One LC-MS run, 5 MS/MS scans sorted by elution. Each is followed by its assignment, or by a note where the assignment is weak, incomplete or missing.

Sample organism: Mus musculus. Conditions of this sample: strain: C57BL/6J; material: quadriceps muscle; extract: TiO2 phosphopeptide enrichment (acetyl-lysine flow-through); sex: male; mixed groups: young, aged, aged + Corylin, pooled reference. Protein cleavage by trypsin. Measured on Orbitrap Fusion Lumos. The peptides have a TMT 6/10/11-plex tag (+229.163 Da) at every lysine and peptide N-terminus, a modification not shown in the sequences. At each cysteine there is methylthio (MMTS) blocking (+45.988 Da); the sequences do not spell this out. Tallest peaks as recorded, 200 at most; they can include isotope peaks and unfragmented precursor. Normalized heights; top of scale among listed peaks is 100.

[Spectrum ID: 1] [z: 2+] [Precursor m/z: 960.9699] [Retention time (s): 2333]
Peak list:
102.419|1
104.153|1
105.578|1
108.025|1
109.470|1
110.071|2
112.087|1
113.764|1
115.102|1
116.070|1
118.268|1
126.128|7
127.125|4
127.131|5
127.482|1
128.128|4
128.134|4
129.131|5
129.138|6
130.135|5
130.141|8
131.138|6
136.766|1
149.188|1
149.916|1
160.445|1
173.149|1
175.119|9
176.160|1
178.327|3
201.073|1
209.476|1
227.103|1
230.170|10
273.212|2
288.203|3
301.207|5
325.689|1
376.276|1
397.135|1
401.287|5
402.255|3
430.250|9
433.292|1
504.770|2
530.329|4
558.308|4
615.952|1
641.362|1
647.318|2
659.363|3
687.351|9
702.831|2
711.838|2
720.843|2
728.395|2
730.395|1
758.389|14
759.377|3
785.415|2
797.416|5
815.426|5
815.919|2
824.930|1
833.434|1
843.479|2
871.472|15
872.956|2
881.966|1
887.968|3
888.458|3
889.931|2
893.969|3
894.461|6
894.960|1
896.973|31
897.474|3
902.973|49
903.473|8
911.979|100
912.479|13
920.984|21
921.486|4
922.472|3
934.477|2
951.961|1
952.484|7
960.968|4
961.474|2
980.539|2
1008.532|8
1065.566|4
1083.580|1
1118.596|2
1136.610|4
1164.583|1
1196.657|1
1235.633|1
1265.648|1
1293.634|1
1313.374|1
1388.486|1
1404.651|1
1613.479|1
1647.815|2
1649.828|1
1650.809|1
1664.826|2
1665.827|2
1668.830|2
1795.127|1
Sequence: AEQEAIHS(ph)SQ(deam)EIIR
ID confidence: 90%
Could also be: none
Explained peaks:
* 110.071 = immonium H
* 112.087 = immonium R-NH3
* 126.128 = reporter
* 127.125 = reporter
* 127.131 = reporter
* 128.128 = reporter
* 128.134 = reporter
* 129.131 = reporter
* 129.138 = reporter
* 130.135 = reporter
* 130.141 = reporter
* 131.138 = reporter
* 175.119 = y1
* 230.170 = intact tag
* 273.212 = a1
* 288.203 = y2
* 301.207 = b1
* 401.287 = y3
* 402.255 = a2
* 430.250 = b2
* 504.770 = b7^2+
* 530.329 = y4
* 558.308 = b3
* 641.362 = y5-H2O
* 647.318 = b10-H3PO4^2+
* 687.351 = b4
* 711.838 = b11-H3PO4^2+
* 728.395 = y6-H2O
* 730.395 = a5
* 758.389 = b5
* 815.426 = y7-H3PO4
* 824.930 = b13-H3PO4^2+
* 843.479 = a6
* 871.472 = b6
* 911.979 = prec-H3PO4^2+
* 912.479 = prec-H3PO4^2+ 13C
* 951.961 = prec-H2O^2+
* 952.484 = y8-H3PO4
* 960.968 = prec^2+
* 961.474 = prec^2+ 13C
* 980.539 = a7
* 1008.532 = b7
* 1065.566 = y9-H3PO4
* 1136.610 = y10-H3PO4
* 1164.583 = b9-H3PO4
* 1265.648 = y11-H3PO4
* 1293.634 = b10-H3PO4

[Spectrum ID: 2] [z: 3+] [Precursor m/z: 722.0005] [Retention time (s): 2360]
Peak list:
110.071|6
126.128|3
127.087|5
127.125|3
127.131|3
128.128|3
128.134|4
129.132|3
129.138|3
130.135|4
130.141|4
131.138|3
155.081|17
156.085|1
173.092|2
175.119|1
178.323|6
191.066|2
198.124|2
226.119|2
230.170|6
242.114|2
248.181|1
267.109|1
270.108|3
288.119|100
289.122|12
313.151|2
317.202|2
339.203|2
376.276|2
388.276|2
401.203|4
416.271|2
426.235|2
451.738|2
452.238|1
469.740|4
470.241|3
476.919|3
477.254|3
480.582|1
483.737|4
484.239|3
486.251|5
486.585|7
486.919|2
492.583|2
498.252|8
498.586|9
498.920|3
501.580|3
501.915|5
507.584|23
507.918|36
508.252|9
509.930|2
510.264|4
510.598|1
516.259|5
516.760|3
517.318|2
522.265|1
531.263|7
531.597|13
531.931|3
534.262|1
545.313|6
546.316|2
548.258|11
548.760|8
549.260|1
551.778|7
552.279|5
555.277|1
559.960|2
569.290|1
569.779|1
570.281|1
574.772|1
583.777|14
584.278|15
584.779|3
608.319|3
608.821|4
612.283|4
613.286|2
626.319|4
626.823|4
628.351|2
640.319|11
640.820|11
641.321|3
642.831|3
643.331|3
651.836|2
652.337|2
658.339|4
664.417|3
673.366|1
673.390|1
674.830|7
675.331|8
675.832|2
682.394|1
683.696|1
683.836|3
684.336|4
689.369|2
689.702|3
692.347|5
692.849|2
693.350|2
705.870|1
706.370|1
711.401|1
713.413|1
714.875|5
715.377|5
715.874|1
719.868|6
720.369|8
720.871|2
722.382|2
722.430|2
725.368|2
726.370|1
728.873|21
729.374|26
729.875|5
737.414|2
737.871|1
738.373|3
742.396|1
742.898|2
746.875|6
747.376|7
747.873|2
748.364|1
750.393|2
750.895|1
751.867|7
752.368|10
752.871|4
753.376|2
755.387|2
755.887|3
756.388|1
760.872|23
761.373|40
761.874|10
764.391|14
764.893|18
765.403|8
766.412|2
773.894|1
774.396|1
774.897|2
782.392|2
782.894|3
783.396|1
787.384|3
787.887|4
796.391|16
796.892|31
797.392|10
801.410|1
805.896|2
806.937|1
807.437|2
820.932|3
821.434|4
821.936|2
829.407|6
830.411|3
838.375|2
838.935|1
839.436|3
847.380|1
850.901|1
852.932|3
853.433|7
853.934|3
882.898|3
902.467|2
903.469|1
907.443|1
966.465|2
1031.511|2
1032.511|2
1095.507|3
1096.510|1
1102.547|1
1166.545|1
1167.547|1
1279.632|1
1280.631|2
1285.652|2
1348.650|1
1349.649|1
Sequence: no peptide assigned

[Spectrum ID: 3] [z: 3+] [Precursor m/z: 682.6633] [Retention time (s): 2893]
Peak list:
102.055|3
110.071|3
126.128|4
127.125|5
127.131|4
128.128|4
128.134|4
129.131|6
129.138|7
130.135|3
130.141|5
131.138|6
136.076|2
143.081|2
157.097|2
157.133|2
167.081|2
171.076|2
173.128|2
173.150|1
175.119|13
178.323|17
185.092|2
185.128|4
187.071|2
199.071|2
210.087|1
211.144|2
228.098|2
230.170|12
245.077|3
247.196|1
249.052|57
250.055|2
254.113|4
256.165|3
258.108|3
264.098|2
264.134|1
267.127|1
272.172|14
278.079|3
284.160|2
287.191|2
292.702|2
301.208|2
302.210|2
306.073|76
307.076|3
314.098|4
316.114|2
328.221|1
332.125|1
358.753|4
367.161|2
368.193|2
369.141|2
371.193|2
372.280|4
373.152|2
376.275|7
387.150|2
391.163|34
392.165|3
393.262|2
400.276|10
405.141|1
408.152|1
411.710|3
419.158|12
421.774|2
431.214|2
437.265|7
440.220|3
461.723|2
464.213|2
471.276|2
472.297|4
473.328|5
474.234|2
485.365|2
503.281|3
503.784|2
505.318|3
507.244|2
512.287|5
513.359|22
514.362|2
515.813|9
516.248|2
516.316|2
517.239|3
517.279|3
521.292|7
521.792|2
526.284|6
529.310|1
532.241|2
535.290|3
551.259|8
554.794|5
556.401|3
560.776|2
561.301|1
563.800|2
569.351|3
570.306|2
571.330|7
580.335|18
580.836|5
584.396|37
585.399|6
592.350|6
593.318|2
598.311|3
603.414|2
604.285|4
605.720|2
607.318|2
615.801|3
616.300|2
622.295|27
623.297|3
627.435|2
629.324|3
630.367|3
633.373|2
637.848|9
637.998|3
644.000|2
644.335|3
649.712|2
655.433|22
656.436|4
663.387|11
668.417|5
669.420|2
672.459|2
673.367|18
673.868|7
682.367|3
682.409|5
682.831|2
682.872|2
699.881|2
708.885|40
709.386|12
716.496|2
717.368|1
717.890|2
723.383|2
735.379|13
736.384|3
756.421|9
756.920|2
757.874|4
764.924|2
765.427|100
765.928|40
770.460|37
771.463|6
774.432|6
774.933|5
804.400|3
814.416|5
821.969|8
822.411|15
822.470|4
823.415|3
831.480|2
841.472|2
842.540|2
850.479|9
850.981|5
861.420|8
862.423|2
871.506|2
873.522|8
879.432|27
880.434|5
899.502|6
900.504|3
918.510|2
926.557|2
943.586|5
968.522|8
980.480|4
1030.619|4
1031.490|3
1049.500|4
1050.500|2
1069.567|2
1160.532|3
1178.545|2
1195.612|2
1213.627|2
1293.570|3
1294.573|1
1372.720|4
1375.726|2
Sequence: LEPVY(ph)SPAGSPPPGDPR with an M+1 precursor
ID confidence: 45%
Could also be: none
Explained peaks:
* 102.055 = immonium E
* 126.128 = reporter
* 127.125 = reporter
* 127.131 = reporter
* 128.128 = reporter
* 128.134 = reporter
* 129.131 = reporter
* 129.138 = reporter
* 130.135 = reporter
* 130.141 = reporter
* 131.138 = reporter
* 136.076 = immonium Y
* 175.119 = y1
* 230.170 = intact tag
* 272.172 = y2
* 368.193 = y7^2+
* 411.710 = y8^2+
* 431.214 = y9-H2O^2+
* 440.220 = y9^2+
* 472.297 = b2
* 569.351 = b3
* 668.417 = b4
* 669.420 = b4 13C
* 717.368 = y7-H2O
* 735.379 = y7
* 736.384 = y7 13C
* 804.400 = y8-H2O
* 822.411 = y8
* 823.415 = y8 13C
* 861.420 = y9-H2O
* 862.423 = y9-H2O 13C
* 879.432 = y9
* 880.434 = y9 13C

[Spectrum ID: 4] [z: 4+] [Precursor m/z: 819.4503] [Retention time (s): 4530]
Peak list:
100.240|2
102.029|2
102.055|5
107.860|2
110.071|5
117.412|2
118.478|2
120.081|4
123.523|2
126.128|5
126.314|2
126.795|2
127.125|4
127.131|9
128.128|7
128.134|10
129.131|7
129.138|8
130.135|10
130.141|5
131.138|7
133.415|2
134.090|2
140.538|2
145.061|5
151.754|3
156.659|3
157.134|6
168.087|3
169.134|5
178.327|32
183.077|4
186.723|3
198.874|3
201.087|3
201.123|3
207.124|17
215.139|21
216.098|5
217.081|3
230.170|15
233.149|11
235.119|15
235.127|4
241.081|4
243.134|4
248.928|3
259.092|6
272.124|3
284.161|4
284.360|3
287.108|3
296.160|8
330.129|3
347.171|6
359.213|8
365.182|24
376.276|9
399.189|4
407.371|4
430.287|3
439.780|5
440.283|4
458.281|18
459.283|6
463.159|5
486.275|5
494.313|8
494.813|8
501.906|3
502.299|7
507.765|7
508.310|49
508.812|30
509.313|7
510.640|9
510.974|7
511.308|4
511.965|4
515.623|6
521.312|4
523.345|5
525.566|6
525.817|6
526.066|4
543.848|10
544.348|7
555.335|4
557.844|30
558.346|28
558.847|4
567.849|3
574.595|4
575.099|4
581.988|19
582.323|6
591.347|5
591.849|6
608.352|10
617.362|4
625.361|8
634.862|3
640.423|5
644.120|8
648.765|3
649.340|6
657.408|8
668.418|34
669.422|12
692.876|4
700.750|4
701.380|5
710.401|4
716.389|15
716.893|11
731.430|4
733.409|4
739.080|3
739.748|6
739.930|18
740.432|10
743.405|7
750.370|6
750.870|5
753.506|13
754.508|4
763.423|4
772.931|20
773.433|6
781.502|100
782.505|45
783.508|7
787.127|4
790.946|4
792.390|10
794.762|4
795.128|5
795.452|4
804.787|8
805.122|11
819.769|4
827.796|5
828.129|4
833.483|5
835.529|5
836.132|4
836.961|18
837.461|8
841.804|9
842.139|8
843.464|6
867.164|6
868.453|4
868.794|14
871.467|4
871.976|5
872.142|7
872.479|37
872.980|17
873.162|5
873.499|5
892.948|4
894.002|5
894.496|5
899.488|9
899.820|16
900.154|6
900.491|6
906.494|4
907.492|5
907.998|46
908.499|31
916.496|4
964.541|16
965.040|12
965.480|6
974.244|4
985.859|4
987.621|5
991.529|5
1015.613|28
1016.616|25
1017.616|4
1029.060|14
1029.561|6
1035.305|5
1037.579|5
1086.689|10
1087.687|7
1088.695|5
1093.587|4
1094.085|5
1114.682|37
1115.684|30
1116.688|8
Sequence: EVPLLPHVPPTS(ph)PPKSPVSDTLSGALT
ID confidence: 65%
Could also be: EVPLLPHVPPT(ph)SPPKSPVSDTLSGALT [10%]; EVPLLPHVPPTSPPKS(ph)PVSDTLSGALT [5%]
The peaks do not settle the modification site.
Explained peaks (best match):
* 102.055 = y1-H2O
* 110.071 = immonium H
* 126.128 = reporter
* 127.125 = reporter
* 127.131 = reporter
* 128.128 = reporter
* 128.134 = reporter
* 129.131 = reporter
* 129.138 = reporter
* 130.135 = reporter
* 130.141 = reporter
* 131.138 = reporter
* 215.139 = y2-H2O
* 216.098 = int(SGA)
* 230.170 = intact tag
* 233.149 = y2
* 284.161 = int(SPV)
* 296.160 = int(PPT)
* 359.213 = b1
* 399.189 = int(PVSD)
* 430.287 = a2
* 458.281 = b2
* 459.283 = b2 13C
* 463.159 = int(PPTS(ph))
* 508.310 = b7^2+
* 508.812 = b7^2+ 13C
* 509.313 = b7^2+ 13C2
* 555.335 = b3
* 557.844 = b8^2+
* 558.346 = b8^2+ 13C
* 558.847 = b8^2+ 13C2
* 640.423 = a4
* 657.408 = int(PLLPHV)
* 668.418 = b4
* 669.422 = b4 13C
* 739.080 = b16^3+
* 739.930 = b12-H3PO4^2+
* 740.432 = b12-H3PO4^2+ 13C
* 753.506 = a5
* 754.508 = a5 13C
* 781.502 = b5
* 782.505 = b5 13C
* 783.508 = b5 13C2
* 835.529 = int(PPKSPV)
* 907.492 = y24^3+
* 987.621 = a7
* 1015.613 = b7
* 1016.616 = b7 13C
* 1017.616 = b7 13C2
* 1086.689 = a8
* 1087.687 = a8 13C
* 1088.695 = a8 13C2
* 1114.682 = b8
* 1115.684 = b8 13C
* 1116.688 = b8 13C2

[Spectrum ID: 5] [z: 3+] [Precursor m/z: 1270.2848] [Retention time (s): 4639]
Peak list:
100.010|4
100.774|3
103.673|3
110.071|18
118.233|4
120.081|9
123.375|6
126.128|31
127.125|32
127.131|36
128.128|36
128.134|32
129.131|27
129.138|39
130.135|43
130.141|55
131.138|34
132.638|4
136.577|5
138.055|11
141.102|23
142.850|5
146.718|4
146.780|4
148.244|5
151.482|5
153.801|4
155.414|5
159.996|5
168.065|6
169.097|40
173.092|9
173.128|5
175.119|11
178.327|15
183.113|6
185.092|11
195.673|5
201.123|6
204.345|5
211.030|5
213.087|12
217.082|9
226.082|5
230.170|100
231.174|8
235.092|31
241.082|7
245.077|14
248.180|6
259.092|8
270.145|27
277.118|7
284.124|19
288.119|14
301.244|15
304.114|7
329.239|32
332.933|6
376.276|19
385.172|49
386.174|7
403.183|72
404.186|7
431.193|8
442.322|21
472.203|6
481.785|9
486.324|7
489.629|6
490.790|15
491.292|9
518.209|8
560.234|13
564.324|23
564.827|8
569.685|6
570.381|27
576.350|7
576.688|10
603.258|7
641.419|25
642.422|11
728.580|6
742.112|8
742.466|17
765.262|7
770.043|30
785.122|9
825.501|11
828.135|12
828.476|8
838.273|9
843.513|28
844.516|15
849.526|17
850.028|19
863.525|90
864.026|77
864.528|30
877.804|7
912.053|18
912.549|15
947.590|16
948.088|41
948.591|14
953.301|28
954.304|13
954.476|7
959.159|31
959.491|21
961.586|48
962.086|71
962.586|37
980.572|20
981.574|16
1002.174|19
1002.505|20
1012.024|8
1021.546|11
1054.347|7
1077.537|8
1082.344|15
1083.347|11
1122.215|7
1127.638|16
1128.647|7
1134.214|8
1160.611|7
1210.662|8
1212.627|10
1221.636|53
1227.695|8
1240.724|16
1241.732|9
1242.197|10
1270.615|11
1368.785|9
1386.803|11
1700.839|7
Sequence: VIQATTHFLQKPVPGFEECEDEVTSDPATD with an M+1 precursor
ID confidence: 99%
Could also be: none
Explained peaks:
* 110.071 = immonium H
* 120.081 = immonium F
* 126.128 = reporter
* 127.125 = reporter
* 127.131 = reporter
* 128.128 = reporter
* 128.134 = reporter
* 129.131 = reporter
* 129.138 = reporter
* 130.135 = reporter
* 130.141 = reporter
* 131.138 = reporter
* 217.082 = y2-H2O
* 230.170 = intact tag
* 231.174 = intact tag 13C
* 235.092 = y2
* 270.145 = int(PAT)
* 284.124 = int(DPA)
* 288.119 = y3-H2O
* 301.244 = a1
* 304.114 = int(TSD)
* 329.239 = b1
* 385.172 = y4-H2O
* 386.174 = y4-H2O 13C
* 403.183 = y4
* 404.186 = y4 13C
* 431.193 = int(PGFE)
* 442.322 = b2
* 481.785 = b7-H2O^2+
* 490.790 = b7^2+
* 491.292 = b7^2+ 13C
* 518.209 = y5
* 560.234 = int(PGFEE)
* 564.324 = b8^2+
* 564.827 = b8^2+ 13C
* 570.381 = b3
* 641.419 = b4
* 642.422 = b4 13C
* 742.466 = b5
* 825.501 = b6-H2O
* 843.513 = b6
* 844.516 = b6 13C
* 863.525 = b11^2+
* 864.026 = b11^2+ 13C
* 864.528 = b11^2+ 13C2
* 912.053 = b12^2+
* 912.549 = b12^2+ 13C
* 961.586 = b13^2+
* 962.086 = b13^2+ 13C
* 962.586 = b13^2+ 13C2
* 980.572 = b7
* 981.574 = b7 13C
* 1127.638 = b8
* 1128.647 = b8 13C
* 1240.724 = b9
* 1241.732 = b9 13C
* 1368.785 = b10